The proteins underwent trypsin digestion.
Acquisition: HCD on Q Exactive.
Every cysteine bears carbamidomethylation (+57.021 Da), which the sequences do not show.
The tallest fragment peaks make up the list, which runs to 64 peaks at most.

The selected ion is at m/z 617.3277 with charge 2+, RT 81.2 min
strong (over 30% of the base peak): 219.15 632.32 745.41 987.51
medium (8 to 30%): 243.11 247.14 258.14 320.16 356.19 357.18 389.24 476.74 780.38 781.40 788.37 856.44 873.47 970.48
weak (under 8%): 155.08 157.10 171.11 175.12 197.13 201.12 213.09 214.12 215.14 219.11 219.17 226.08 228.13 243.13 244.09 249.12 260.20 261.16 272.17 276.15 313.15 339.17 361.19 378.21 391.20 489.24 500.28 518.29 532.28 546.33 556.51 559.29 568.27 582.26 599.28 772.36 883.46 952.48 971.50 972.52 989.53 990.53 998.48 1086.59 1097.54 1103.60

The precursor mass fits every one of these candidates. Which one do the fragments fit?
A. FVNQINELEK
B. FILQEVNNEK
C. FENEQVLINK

Chosen: A (FVNQINELEK). Ion types: b and y; matched: 11 for A, 3 for B and 2 for C.

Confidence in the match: 99%
What each peak is:
- y2, 276.15
- y3, 389.24
- y4, 518.29
- y5, 632.32
- y6, 745.41
- y7, 873.47
- y8, 987.51
- y9, 1086.59
- b2, 247.14
- b3, 361.19
- b4, 489.24
- y2-H2O, 258.14
- y4-H2O, 500.28
- y7-NH3, 856.44
- y8-NH3, 970.48
- a2, 219.15
- internal VN, 214.12
- internal EL-CO, 215.14
- internal NE-H2O, 226.08
- internal IN, 228.13
- internal NQ, 243.11
- internal EL, 243.13
- internal NE, 244.09
- internal NQI, 356.19
- internal INE, 357.18